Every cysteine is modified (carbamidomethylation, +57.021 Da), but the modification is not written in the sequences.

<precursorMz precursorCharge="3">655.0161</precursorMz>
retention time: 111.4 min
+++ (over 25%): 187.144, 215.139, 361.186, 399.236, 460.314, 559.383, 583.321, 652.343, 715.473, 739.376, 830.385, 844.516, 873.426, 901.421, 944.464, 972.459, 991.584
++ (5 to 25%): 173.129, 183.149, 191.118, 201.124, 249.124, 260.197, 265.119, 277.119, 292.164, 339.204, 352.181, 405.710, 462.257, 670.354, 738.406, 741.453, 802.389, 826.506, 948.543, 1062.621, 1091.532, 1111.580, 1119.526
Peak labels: 260.197 = y2 +LK; 187.144 = y3++ +L; 460.314 = y4 +S; 559.383 = y5 +V; 715.473 = y7 +GV; 844.516 = y8 +E; 991.584 = y9 +F; 1062.621 = y10 +A; 399.236 = b3 +RIE; 583.321 = b5 +PS; 292.164 = b5++; 670.354 = b6 +S; 830.385 = b7 +C; 901.421 = b8 +A; 972.459 = b9 +A; 1119.526 = b10 +F; 826.506 = y8-H2O; 191.118 = b3-H2O++; 652.343 = b6-H2O; 802.389 = a7; 873.426 = a8; 944.464 = a9; 1091.532 = a10; 173.129 = int(SL-CO); 201.124 = int(SL); 249.124 = int(FE-CO); 277.119 = int(FE)
Leading candidate: RIEPSSCAAFEGVVSLLK 99%
Modifications: only the fixed ones
Mass error: +1.0 ppm
Explained intensity: 75%
Cleavages seen: 12 of 17
Species: Fusobacterium nucleatum
Observed mass: 1962.026 Da
Order taken from the database: R1-E3, P4-S5, G12-V13, L17-K18

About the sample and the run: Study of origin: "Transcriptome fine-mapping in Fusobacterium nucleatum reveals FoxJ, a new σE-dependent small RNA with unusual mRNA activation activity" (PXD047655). organism=Fusobacterium nucleatum subsp. nucleatum ATCC 23726. Proteolysis was carried out with trypsin. Instrument used: Orbitrap Fusion. Fragmentation used: HCD.